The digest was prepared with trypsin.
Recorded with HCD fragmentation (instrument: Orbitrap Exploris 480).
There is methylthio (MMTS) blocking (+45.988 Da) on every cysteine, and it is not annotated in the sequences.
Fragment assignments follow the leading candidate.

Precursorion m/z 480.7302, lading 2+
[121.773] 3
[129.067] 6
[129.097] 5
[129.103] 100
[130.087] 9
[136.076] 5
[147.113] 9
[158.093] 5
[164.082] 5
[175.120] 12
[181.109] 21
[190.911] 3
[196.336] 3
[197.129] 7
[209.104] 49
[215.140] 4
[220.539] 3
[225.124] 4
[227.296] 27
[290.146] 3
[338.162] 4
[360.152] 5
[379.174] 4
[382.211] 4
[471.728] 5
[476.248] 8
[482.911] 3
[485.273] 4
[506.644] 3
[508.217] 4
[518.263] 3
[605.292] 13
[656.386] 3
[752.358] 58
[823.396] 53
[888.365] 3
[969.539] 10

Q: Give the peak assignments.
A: {"175.120": "y1", "290.146": "y2", "476.248": "y4", "605.292": "y5", "752.358": "y6", "823.396": "y7", "209.104": "b2", "158.093": "y1-NH3", "360.152": "y3-NH3", "338.162": "b3-H2O", "181.109": "a2", "471.728": "parent-H2O 2+"}

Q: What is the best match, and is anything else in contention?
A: {"HAFEVSDR": 0.99}

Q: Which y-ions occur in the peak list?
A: y1, y2, y4, y5, y6 and y7.

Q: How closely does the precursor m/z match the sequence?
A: The theoretical m/z is 480.7303, which gives an error of -0.3 ppm.

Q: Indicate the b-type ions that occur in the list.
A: b2.